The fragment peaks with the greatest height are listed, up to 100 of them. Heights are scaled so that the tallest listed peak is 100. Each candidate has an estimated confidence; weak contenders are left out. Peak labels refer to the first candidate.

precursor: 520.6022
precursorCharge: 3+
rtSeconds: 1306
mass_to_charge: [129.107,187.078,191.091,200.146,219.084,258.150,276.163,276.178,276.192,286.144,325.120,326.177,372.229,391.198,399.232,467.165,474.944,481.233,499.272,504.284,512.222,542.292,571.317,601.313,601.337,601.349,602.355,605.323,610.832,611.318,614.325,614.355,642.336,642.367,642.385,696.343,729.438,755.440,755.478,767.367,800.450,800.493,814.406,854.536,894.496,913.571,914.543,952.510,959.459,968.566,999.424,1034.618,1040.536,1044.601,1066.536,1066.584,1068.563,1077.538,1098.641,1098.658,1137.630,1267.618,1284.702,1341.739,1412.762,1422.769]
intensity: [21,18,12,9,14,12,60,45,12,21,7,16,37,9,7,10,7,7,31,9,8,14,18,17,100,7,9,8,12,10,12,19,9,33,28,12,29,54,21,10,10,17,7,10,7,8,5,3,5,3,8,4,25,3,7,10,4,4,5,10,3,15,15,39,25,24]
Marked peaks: 276.163: y2 | 391.198: y3 | 504.284: y4 | 601.337: y5 | 729.438: y6 | 800.450: y7 | 913.571: y8 | 1098.641: y10 | 614.325: y11++ | 1341.739: y12 | 1412.762: y13 | 219.084: b2 | 959.459: b9 | 258.150: y2-H2O | 605.323: y11-H2O++ | 512.222: b5-CH4SO | 696.343: b7-CH4SO | 1267.618: b12-NH3 | 191.091: a2 | 499.272: precursor-CH4SO+++ | 326.177: PID internal
Possible sequences:
1) M(ox)ANENALAKPIDTR (confidence 0.99)
Formula: C64H110N20O23S | Calculated monoisotopic mass: 1558.7773 Da | Neutral mass: 1558.785 Da | Order not shown by the fragments: N5-A6, T13-R14

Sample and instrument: Species in the dataset: Arabidopsis thaliana and Zea mays. Digest: trypsin. Spectrometer: TripleTOF 5600.